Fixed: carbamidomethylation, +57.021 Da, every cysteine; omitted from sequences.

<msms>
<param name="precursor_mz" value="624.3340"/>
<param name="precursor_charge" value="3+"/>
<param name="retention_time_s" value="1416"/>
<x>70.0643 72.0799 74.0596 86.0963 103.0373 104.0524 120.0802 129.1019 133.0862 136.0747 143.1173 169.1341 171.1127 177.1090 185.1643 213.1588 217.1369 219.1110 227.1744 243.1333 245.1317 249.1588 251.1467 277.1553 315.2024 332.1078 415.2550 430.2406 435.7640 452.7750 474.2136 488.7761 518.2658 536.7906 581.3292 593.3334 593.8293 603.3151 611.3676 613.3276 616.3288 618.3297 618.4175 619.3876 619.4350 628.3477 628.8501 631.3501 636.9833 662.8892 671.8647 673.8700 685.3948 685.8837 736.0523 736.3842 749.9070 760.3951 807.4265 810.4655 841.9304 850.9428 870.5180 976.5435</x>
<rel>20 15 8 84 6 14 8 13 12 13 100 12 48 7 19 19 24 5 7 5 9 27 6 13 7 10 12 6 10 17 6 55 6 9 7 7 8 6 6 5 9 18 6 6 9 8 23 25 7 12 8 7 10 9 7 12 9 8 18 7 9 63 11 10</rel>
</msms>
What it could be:
1) GLSDELALVDLDEGRLR	0.90
Elemental formula: C79H135N23O29 | Error: +0.3 ppm | Bond coverage: 7 of 16 | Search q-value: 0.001 | Species: Equus caballus
Identified fragments:
a2	143.1173
L/I immonium	86.0963
y15 2+	850.9428
b2	171.1127
y11 2+	628.8501
int. LV-CO	185.1643
int. LV	213.1588
p-H2O 3+	618.3297
y14 2+	807.4265
V immonium	72.0799
y12 2+	685.3948
int. SDE	332.1078
y13 2+	749.9070
y9 2+	536.7906
y15-H2O 2+	841.9304
y10 2+	593.3334
int. EL	243.1333

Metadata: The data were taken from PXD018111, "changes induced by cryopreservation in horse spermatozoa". Biological source: Equus caballus. Sample conditions: material: spermatozoa; method: UHPLC-Q-TOF MS/MS, positive mode. enzyme=trypsin. Fragmentation used: CID.